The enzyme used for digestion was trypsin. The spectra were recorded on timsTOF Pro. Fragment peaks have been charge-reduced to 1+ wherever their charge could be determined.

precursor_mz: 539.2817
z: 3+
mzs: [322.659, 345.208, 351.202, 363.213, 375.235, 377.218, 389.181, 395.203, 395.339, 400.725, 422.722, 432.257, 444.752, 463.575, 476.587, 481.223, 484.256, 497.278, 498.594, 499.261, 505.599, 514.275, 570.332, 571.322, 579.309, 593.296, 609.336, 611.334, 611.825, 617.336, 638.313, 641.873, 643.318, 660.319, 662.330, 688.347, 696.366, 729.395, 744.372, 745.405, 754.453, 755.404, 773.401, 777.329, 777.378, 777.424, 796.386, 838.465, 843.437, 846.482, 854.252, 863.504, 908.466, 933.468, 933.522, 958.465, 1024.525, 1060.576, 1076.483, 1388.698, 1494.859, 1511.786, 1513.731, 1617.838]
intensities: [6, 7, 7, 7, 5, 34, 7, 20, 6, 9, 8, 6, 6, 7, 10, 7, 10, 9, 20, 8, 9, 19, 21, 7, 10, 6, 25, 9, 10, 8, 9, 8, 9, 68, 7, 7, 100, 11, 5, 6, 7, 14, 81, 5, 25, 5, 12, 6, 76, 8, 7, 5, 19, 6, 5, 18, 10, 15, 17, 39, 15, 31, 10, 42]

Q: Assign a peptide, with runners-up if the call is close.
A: KSDVETIFSK(+86.04)YGR, probability 90%

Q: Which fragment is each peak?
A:
395.203,y(3)
609.336,y(4)
660.319,b(6)
696.366,y(5)
744.372,y(12)++
745.405,a(7)
773.401,b(7)
843.437,y(6)

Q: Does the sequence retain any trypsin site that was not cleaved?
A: 1: after K1.

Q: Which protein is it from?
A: RNA-binding protein Raly (Raly, Q64012), residues 35 to 47.